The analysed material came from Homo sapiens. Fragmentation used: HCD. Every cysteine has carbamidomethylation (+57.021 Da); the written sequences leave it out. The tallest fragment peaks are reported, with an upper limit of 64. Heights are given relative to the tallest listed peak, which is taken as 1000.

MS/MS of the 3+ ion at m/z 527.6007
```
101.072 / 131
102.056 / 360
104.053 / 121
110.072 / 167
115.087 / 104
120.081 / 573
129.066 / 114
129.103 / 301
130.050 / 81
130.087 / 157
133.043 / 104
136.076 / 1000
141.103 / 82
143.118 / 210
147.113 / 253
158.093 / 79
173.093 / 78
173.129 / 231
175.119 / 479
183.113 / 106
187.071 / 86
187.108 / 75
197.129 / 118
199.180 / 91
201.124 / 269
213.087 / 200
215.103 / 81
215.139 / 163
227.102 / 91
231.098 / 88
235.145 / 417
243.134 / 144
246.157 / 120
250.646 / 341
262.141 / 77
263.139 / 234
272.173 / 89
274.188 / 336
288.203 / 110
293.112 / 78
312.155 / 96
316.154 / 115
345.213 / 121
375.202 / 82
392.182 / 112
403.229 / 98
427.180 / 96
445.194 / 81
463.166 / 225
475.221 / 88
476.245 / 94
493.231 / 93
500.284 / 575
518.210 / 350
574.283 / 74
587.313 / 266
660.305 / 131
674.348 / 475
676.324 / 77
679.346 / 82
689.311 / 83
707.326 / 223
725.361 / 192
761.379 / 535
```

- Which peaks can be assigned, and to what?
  {"102.056": "E immonium", "136.076": "Y immonium", "158.093": "y1-NH3+", "173.129": "int. TV-CO", "175.119": "y1+", "183.113": "int. TV-H2O", "187.108": "int. VD-CO", "201.124": "int. TV", "213.087": "int. ET-H2O", "215.103": "int. VD", "227.102": "int. PE", "231.098": "int. ET", "235.145": "a2+", "250.646": "y4++", "263.139": "b2+", "274.188": "y2+", "293.112": "int. YE", "392.182": "b3+", "403.229": "y3+", "445.194": "int. ETVD", "475.221": "b4-H2O+", "493.231": "b4+", "500.284": "y4+", "574.283": "b5-H2O+", "587.313": "y5+", "674.348": "y6+", "689.311": "b6-H2O+", "707.326": "b6+", "761.379": "y7+"}

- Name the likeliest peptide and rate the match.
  {"VYETVDISSSPEVR": "99%"}

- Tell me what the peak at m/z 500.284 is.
  Assignment for m/z 500.284: y4+, i.e. the last 4 residues (PEVR), charge 1+.

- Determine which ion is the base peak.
  The signal at m/z 136.076 corresponds to Y immonium, namely the immonium ion of tyrosine.

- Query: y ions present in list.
  y1, y2, y3, y4, y5, y6 and y7.